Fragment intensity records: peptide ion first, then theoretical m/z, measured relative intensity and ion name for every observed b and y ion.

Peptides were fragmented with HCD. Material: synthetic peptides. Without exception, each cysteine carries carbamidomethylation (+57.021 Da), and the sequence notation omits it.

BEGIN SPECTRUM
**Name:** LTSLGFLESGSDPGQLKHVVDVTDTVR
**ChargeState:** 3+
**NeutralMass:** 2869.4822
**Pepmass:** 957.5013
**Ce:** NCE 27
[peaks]
175.119, 8 "y1"
215.139, 11 "b2"
375.235, 9 "y3"
472.277, 5 "b5"
570.804, 5 "y10^2"
619.345, 8 "b6"
690.378, 11 "y6"
832.460, 100 "y15^2"
889.973, 5 "y16^2"
904.473, 11 "y8"
933.489, 5 "y17^2"
962.000, 17 "y18^2"
1003.542, 6 "y9"
1005.516, 35 "y19^2"
1005.525, 35 "b10"
1070.037, 32 "y20^2"
1126.579, 34 "y21^2"
1140.597, 13 "b22^2"
1140.601, 13 "y10"
1200.114, 15 "y22^2"
1207.584, 10 "b12"
1228.624, 29 "y23^2"
END SPECTRUM

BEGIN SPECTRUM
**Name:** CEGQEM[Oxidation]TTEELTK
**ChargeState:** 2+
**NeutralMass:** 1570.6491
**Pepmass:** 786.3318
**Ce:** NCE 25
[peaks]
147.113, 10 "y1"
248.160, 53 "y2"
290.081, 96 "b2"
347.102, 28 "b3"
361.245, 10 "y3"
475.161, 33 "b4"
490.287, 15 "y4"
604.203, 13 "b5"
619.330, 12 "y5"
641.795, 25 "y11^2"
720.377, 10 "y6"
821.425, 48 "y7"
968.461, 62 "y8"
1097.503, 89 "y9"
1211.419, 11 "b10"
1225.562, 11 "y10"
1282.583, 100 "y11"
1425.551, 10 "b12"
END SPECTRUM

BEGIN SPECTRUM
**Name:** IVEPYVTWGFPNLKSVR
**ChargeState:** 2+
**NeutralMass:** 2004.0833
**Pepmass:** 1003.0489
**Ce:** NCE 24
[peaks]
175.119, 3 "y1"
213.160, 8 "b2"
342.202, 2 "b3"
361.219, 4 "y3"
602.318, 3 "b5"
701.387, 12 "b6"
802.435, 4 "b7"
813.494, 19 "y7"
832.451, 100 "y14^2"
896.973, 30 "y15^2"
946.507, 3 "y16^2"
960.562, 3 "y8"
988.514, 4 "b8"
1017.584, 25 "y9"
1203.663, 17 "y10"
1304.711, 27 "y11"
END SPECTRUM

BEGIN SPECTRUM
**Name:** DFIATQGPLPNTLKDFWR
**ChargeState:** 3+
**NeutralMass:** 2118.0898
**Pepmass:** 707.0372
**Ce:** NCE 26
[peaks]
175.119, 3 "y1"
263.103, 61 "b2"
361.198, 1 "y2"
376.187, 43 "b3"
447.224, 18 "b4"
483.264, 1 "y7^2"
508.267, 7 "y3"
540.285, 1 "y8^2"
548.271, 9 "b5"
588.812, 34 "y9^2"
623.294, 4 "y4"
645.354, 2 "y10^2"
676.330, 4 "b6"
693.880, 34 "y11^2"
722.391, 100 "y12^2"
733.352, 5 "b7"
751.389, 4 "y5"
786.420, 29 "y13^2"
806.422, 1 "b15^2"
836.944, 67 "y14^2"
864.473, 11 "y6"
872.462, 91 "y15^2"
929.005, 17 "y16^2"
965.520, 2 "y7"
1079.563, 1 "y8"
1176.616, 12 "y9"
1289.700, 1 "y10"
1443.774, 1 "y12"
END SPECTRUM

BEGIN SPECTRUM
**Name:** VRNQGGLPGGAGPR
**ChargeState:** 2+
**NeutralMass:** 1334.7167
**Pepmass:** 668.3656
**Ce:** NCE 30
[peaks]
175.119, 20 "y1"
256.177, 25 "b2"
272.172, 5 "y2"
329.193, 6 "y3"
370.220, 18 "b3"
457.252, 4 "y5"
498.278, 5 "b4"
514.273, 6 "y6"
540.781, 4 "y12^2"
611.326, 100 "y7"
612.321, 22 "b6"
618.831, 11 "y13^2"
724.410, 12 "y8"
725.405, 74 "b7"
781.432, 14 "y9"
838.453, 51 "y10"
879.480, 5 "b9"
936.501, 15 "b10"
966.512, 21 "y11"
1007.538, 29 "b11"
1064.560, 34 "b12"
1080.554, 72 "y12"
1161.612, 6 "b13"
END SPECTRUM

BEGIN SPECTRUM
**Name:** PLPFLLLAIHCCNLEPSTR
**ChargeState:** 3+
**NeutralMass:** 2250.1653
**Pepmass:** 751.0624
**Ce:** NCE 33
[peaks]
175.119, 11 "y1"
211.144, 67 "b2"
230.629, 1 "y4^2"
276.167, 3 "y2"
308.197, 3 "b3"
363.199, 4 "y3"
455.265, 7 "b4"
460.251, 100 "y4"
568.349, 6 "b5"
568.745, 3 "y9^2"
589.294, 22 "y5"
637.274, 48 "y10^2"
693.816, 18 "y11^2"
702.378, 10 "y6"
729.335, 39 "y12^2"
785.877, 58 "y13^2"
816.421, 9 "y7"
842.419, 68 "y14^2"
898.961, 73 "y15^2"
972.495, 42 "y16^2"
976.452, 19 "y8"
1021.022, 92 "y17^2"
1077.564, 4 "y18^2"
1136.482, 37 "y9"
1273.541, 50 "y10"
1386.625, 19 "y11"
1457.662, 20 "y12"
1570.746, 8 "y13"
1683.831, 2 "y14"
END SPECTRUM

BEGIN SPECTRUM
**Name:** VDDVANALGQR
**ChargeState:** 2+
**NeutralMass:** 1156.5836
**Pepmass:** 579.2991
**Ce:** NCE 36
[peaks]
175.119, 15 "y1"
215.103, 31 "b2"
303.178, 3 "y2"
330.130, 82 "b3"
360.199, 26 "y3"
429.198, 2 "b4"
473.283, 24 "y4"
500.235, 1 "b5"
544.320, 23 "y5"
614.278, 1 "b6"
658.363, 49 "y6"
685.315, 1 "b7"
729.400, 100 "y7"
828.469, 21 "y8"
943.496, 28 "y9"
1058.522, 20 "y10"
END SPECTRUM

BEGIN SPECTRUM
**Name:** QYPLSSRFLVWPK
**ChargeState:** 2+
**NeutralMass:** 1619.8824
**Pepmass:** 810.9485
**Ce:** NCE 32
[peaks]
147.113, 18 "y1"
244.166, 100 "y2"
292.129, 12 "b2"
430.245, 24 "y3"
665.388, 33 "y11^2"
1092.584, 5 "b9"
1119.631, 7 "y9"
1191.652, 30 "b10"
1232.715, 6 "y10"
1329.768, 56 "y11"
1377.731, 40 "b11"
END SPECTRUM

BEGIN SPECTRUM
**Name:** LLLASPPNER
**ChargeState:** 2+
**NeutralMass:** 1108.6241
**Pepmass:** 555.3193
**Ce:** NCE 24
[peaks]
175.119, 2 "y1"
227.175, 75 "b2"
306.659, 9 "y5^2"
340.259, 34 "b3"
350.175, 13 "y6^2"
385.693, 1 "y7^2"
411.297, 17 "b4"
418.204, 1 "y3"
442.235, 21 "y8^2"
498.329, 17 "b5"
498.777, 5 "y9^2"
515.257, 5 "y4"
595.381, 1 "b6"
612.310, 100 "y5"
699.342, 84 "y6"
770.379, 82 "y7"
883.463, 81 "y8"
935.520, 1 "b9"
996.547, 2 "y9"
END SPECTRUM

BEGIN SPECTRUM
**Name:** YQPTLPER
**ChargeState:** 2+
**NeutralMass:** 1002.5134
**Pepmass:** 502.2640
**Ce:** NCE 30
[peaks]
175.119, 3 "y1"
292.129, 18 "b2"
304.162, 1 "y2"
356.703, 17 "y6^2"
401.214, 7 "y3"
514.298, 5 "y4"
615.346, 6 "y5"
712.399, 100 "y6"
840.457, 1 "y7"
END SPECTRUM